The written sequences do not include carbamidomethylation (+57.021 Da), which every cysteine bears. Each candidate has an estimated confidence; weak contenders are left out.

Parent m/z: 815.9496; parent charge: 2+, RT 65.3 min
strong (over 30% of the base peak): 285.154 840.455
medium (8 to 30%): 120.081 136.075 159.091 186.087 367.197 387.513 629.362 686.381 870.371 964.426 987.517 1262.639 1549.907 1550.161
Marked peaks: 629.362 [y7]; 686.381 [y8 +G]; 840.455 [y10 +PG]; 987.517 [y11 +F]; 186.087 [b2 +QG]; 285.154 [b3 +V]; 367.197 [b4-NH3]; 120.081 [F immonium]
Suggested sequence: QGVVFIFPGGPGGLASK - 0.90
Modifications: none
Formula: C77H119N19O20
Share of listed intensity explained: 61%
Bond coverage: 6 of 16
Taxon: Bos taurus
Neutral mass: 1629.885 Da

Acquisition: Sample organism: Bos taurus. The peptides come from proteins digested with trypsin. Instrument | Q Exactive.